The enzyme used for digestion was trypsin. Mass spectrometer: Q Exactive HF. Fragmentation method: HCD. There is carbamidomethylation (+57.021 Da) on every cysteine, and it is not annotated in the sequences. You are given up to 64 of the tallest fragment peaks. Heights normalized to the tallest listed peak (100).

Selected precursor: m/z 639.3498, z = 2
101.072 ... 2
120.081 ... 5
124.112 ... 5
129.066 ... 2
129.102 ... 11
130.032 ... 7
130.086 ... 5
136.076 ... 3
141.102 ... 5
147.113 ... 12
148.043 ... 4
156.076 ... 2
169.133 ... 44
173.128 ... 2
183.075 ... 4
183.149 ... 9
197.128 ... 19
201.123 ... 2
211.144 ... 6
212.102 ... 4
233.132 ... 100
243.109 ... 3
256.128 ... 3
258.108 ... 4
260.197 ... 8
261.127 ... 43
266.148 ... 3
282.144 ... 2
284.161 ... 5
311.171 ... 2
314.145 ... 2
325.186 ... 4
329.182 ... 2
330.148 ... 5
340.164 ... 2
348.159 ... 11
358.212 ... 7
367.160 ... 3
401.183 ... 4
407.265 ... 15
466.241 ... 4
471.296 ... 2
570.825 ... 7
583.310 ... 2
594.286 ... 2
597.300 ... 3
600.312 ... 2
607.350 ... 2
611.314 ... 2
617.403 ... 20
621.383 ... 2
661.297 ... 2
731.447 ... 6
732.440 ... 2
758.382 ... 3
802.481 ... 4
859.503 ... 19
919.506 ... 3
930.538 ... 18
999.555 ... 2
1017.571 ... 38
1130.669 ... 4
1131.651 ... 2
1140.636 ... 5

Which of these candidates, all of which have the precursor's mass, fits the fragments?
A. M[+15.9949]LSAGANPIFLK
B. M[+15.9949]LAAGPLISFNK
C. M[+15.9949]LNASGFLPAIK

M[+15.9949]LSAGANPIFLK, candidate A.

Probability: 0.99
Annotated peaks: 101.072: AG-CO internal | 120.081: Imm-F | 129.066: AG internal | 129.102: y1-H2O | 130.086: y1-NH3 | 147.113: y1 | 173.128: LS-CO internal | 183.149: PI-CO internal | 197.128: b2-CH4SO | 201.123: LS internal | 211.144: PI internal | 212.102: NP internal | 233.132: a2 | 243.109: GAN internal | 260.197: y2 | 261.127: b2 | 284.161: b3-CH4SO | 314.145: AGAN internal | 325.186: NPI internal | 329.182: LSAG internal | 330.148: b3-H2O | 340.164: GANP internal | 348.159: b3 | 358.212: PIF internal | 401.183: b4-H2O | 407.265: y3 | 471.296: PIFL internal | 597.300: b7-CH4SO | 607.350: precursor-CH4SO++ | 617.403: y5 | 661.297: b7 | 731.447: y6 | 802.481: y7 | 859.503: y8 | 930.538: y9 | 999.555: y10-H2O | 1017.571: y10